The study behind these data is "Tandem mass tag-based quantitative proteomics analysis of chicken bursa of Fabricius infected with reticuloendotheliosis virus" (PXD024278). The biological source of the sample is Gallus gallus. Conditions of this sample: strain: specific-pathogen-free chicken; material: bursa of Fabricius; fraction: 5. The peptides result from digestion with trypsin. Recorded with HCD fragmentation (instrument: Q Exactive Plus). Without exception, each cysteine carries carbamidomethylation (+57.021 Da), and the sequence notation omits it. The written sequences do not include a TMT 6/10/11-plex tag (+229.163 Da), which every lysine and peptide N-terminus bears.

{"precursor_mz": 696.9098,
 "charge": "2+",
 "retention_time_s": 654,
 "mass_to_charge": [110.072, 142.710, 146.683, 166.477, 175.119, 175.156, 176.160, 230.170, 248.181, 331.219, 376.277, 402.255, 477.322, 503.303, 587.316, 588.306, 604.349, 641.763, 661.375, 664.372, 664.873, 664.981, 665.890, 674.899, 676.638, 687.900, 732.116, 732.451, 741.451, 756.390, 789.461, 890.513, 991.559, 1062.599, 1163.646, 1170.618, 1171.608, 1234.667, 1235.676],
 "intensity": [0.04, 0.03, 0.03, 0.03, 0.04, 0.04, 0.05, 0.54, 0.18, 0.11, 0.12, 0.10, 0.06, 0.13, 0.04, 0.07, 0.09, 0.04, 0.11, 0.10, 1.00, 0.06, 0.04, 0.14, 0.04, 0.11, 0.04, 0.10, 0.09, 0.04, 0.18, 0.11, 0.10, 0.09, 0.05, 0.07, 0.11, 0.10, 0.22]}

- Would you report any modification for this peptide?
  None.

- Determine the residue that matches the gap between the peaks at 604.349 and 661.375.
  Gap of 57.026 observed, consistent with residue mass 57.021 for glycine (G).

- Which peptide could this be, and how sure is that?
  TATTGPGTTK (confidence 99%)

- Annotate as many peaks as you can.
  376.277 → y1
477.322 → y2
732.451 → y5
789.461 → y6
890.513 → y7
991.559 → y8
1062.599 → y9
331.219 → b1
402.255 → b2
503.303 → b3
604.349 → b4
661.375 → b5
687.900 → p-H2O++
230.170 → cleaved tag

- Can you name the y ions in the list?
  y1, y2, y5, y6, y7, y8 and y9.

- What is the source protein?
  Microtubule associated protein 1B (MAP1B, A0A8V0YEB8), residues 2428 to 2437.

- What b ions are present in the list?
  b1, b2, b3, b4 and b5.